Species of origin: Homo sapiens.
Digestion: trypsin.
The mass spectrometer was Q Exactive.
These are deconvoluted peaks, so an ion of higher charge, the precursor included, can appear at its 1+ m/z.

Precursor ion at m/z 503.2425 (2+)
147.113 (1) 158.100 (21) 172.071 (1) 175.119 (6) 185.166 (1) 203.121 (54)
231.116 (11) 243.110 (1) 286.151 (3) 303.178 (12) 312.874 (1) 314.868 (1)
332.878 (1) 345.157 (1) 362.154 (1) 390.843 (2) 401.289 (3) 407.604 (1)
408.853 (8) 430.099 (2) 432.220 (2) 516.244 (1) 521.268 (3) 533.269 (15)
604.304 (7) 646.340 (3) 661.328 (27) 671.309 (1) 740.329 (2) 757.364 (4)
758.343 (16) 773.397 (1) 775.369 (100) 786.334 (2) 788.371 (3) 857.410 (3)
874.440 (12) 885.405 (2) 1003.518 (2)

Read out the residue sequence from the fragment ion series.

The neutral mass is 1004.470 Da for the 2+ precursor at m/z 503.2425.

Here is the y series, read from the C-terminus and starting from water plus a proton (19.018):
y1 175.119: +156.101 = R
y2 303.178: +128.059 = Q
y3 432.220: +129.042 = E
y4 533.269: +101.049 = T
y5 604.304: +71.035 = A
y6 661.328: +57.024 = G
y7 775.369: +114.041 = N
y8 874.440: +99.071 = V
From the last y ion up to MH+: 131.04 = M

b ladder as read from the N-terminus, with a proton (1.007) as the base:
b2 231.116: +230.109 = possibly E + T, or M + V (order not shown)
b3 345.157: +114.041 = N

The peptide in the match is MVNGATEQR, at 1004.471 Da by calculation.

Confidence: 99%
Fragment matches: 172.071 = internal NG, 175.119 = y1, 203.121 = a2, 231.116 = b2, 243.110 = internal NGA, 286.151 = y2-NH3, 303.178 = y2, 345.157 = b3, 432.220 = y3, 516.244 = y4-NH3, 533.269 = y4, 604.304 = y5, 661.328 = y6, 757.364 = y7-H2O, 758.343 = y7-NH3, 775.369 = y7, 857.410 = y8-NH3, 874.440 = y8